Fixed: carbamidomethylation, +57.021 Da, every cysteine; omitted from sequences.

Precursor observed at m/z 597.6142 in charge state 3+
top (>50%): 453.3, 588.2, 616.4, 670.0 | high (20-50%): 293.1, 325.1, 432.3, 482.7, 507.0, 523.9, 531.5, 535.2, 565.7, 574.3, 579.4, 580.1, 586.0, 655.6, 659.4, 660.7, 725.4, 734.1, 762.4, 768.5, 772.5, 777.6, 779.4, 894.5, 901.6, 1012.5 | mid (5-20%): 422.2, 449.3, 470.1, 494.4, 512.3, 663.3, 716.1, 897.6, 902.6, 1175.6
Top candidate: STHSELLEDYYQSGR[Label:13C(6)]
Certainty: 99%
Chemical formula: C70[13C]6H113N21O29; Theoretical neutral mass: 1789.8214 Da; Precursor mass error: -0.4 ppm; Explained intensity: 55%; Protein match: ATP-binding cassette sub-family D member 3 (ABCD3, P28288); Organism: Homo sapiens; Precursor neutral mass: 1789.821 Da
Matched peaks:
  325.1 y3
  449.3 b8²⁺
  453.3 y4
  507.0 b9²⁺
  512.3 y8²⁺
  535.2 y13³⁺
  579.4 b10-H2O²⁺
  588.2 b10²⁺
  616.4 y5
  670.0 b11²⁺
  734.1 b12²⁺
  762.4 y6-NH3
  768.5 b7
  777.6 b13²⁺
  779.4 y6
  894.5 y7
  897.6 b8
  1012.5 b9
  1175.6 b10

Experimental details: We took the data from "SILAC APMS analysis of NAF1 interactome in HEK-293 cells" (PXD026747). Species: Homo sapiens. Recorded for this sample: strain: Flp-In T-REx 293; material: cells; time: 3 h induction. Proteolysis: trypsin. Instrument | LTQ Orbitrap Elite. Fragment tolerance: 0.5 m/z.